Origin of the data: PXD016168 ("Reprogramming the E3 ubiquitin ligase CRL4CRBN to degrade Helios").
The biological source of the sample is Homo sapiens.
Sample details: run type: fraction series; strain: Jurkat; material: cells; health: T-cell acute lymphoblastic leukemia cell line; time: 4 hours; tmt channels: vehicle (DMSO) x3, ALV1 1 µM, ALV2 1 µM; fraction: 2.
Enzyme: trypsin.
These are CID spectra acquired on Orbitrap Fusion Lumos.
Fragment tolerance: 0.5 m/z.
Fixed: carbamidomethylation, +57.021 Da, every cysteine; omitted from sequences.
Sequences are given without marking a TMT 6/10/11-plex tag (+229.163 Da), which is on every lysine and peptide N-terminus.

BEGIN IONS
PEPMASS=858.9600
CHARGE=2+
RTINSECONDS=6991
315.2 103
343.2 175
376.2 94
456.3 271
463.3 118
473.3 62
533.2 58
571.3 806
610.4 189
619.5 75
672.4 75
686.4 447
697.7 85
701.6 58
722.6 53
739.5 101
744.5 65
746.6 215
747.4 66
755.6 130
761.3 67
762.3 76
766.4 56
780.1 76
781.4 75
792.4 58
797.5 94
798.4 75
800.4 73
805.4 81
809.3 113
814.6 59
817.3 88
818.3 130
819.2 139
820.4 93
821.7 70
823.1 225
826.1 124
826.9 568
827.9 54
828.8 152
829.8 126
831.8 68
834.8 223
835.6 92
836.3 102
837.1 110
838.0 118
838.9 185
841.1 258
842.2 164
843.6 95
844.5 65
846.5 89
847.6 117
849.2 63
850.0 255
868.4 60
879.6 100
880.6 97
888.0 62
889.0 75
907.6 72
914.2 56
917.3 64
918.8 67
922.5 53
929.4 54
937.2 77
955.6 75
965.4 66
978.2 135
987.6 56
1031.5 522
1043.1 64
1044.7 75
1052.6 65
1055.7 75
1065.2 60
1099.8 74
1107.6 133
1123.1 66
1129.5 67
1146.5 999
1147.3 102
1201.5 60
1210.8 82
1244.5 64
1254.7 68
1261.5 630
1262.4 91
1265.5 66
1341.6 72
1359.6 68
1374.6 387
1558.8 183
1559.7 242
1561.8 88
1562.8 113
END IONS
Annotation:
a(1) 315.2
b(1) 343.2
y(1) 376.2
b(2) 456.3
y(2) 463.3
b(3) 571.3
y(3) 610.4
b(4) 686.4
y(4) 739.5
precursor-H2O^2 850.0
y(5) 868.4
y(6) 1031.5
b(7) 1107.6
y(7)-NH3 1129.5
y(7) 1146.5
y(7)+i 1147.3
y(8)-NH3 1244.5
b(8) 1254.7
y(8) 1261.5
y(8)+i 1262.4
b(9) 1341.6
y(9) 1374.6
Hits:
1. IIN[+0.9840]DYEEFSK, 99%
Formula: C73[13C]8H123N13[15N]2O25
Monoisotopic mass: 1715.9024 Da
Source protein: Caspase-8 (CASP8, Q14790)
Location: 174-183
Protein's organism: Homo sapiens
Observed mass: 1715.905 Da
Residues whose order the peaks leave open: none